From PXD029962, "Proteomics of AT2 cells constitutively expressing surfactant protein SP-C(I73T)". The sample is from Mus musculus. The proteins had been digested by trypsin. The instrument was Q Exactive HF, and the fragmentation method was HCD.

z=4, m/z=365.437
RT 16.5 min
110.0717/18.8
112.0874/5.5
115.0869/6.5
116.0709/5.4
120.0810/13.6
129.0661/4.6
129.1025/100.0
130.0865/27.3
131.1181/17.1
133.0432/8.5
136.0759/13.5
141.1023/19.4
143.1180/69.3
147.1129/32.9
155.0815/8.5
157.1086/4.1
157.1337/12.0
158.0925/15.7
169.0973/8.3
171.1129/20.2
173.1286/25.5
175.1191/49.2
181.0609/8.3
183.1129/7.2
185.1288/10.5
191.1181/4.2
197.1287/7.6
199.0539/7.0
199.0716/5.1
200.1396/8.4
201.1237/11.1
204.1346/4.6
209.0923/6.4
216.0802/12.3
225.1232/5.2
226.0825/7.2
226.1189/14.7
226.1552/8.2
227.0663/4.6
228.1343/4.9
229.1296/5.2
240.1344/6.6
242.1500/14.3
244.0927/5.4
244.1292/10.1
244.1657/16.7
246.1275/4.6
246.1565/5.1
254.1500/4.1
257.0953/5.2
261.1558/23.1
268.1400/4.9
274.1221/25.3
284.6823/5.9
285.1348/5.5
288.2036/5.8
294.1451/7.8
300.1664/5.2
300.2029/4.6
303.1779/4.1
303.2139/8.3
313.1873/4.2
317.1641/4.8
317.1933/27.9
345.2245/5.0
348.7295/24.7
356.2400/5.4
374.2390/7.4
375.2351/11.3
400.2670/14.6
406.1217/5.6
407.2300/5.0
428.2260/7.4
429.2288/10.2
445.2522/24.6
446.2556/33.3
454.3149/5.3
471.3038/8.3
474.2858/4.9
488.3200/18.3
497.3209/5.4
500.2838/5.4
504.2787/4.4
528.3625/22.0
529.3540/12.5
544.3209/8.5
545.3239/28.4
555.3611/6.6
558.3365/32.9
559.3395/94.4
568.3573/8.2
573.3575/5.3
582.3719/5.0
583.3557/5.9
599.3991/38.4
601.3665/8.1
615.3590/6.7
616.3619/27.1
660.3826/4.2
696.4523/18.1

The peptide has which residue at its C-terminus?
Lysine (K)

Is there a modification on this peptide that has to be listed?
Yes. Present: carbamidomethylation on C2.

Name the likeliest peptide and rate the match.
1) IC(cam)MNEDPAKRPK	99%

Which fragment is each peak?
ion	m/z
y(1)-18	129.1025
y(5)	599.3991
y(1)	147.1129
y(1)-17	130.0865
b(2)	274.1221
y(6)^2+	348.7295
y(4)	528.3625
y(6)	696.4523
y(2)	244.1657
y(3)	400.2670
imm. C(cam)	133.0432
y(2)-18	226.1552
imm. R-17	112.0874
y(5)-17	582.3719
y(5)^2+	300.2029
a(2)	246.1275

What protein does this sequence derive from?
Scaffold protein ILK (Ilk, O55222), residues 427 to 438.

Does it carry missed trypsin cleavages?
1 missed: after K9.

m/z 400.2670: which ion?
The peak at m/z 400.2670 is the ion y(3), which here means the last 3 residues (RPK), charge 1+.